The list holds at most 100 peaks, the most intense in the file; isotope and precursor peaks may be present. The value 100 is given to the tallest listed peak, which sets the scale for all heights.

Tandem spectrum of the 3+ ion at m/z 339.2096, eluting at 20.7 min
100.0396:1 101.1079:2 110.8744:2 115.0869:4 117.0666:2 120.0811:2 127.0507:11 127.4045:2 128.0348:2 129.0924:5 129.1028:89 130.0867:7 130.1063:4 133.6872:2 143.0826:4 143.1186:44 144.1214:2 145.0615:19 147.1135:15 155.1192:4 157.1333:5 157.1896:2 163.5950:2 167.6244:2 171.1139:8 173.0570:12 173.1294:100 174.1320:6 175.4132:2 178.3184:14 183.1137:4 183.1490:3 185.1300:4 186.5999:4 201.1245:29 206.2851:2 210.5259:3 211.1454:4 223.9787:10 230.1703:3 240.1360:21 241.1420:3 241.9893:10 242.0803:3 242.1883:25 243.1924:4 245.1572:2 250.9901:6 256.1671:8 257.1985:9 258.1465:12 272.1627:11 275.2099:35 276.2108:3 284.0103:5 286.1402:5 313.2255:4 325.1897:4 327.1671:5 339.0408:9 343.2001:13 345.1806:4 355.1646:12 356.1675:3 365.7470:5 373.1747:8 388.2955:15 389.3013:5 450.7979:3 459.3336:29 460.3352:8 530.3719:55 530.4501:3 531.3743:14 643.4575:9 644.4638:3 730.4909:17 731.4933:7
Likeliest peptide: N(deam)GLSLAALKK [0.99]
Mods: deamidation on N1
Molecular formula: C45H82N12O14
Monoisotopic mass: 1014.6073 Da
Mass error: -0.4 ppm
Matched intensity: 53%
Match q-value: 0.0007
Protein: Histone H1.5 (H1-5, P16401)
Measured neutral mass: 1014.607 Da
Residues whose order the peaks leave open: none
Ion assignments: 101.1079: Imm-K, 129.1028: y1-H2O, 130.0867: y1-NH3, 130.1063: y1-H2O iso1, 145.0615: a2, 147.1135: y1, 173.0570: b2, 230.1703: y4 2+, 256.1671: internal LAA, 257.1985: y2-H2O, 258.1465: a3, 272.1627: internal SLA, 275.2099: y2, 276.2108: y2 iso1, 286.1402: b3, 313.2255: internal ALK, 343.2001: internal SLAA, 345.1806: a4, 355.1646: b4-H2O, 356.1675: b4-H2O iso1, 365.7470: y7 2+, 373.1747: b4, 388.2955: y3, 389.3013: y3 iso1, 450.7979: y9 2+, 459.3336: y4, 460.3352: y4 iso1, 530.3719: y5, 531.3743: y5 iso1, 643.4575: y6, 644.4638: y6 iso1, 730.4909: y7, 731.4933: y7 iso1

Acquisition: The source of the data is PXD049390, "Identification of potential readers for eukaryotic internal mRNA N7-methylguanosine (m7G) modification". The material is from Homo sapiens. Recorded for this sample: strain: HepG2; material: cell lysate; extract: biotinylated RNA probe streptavidin pull-down; fraction: gel band 07. The peptides result from digestion with trypsin. Acquisition was done on Orbitrap Fusion Lumos.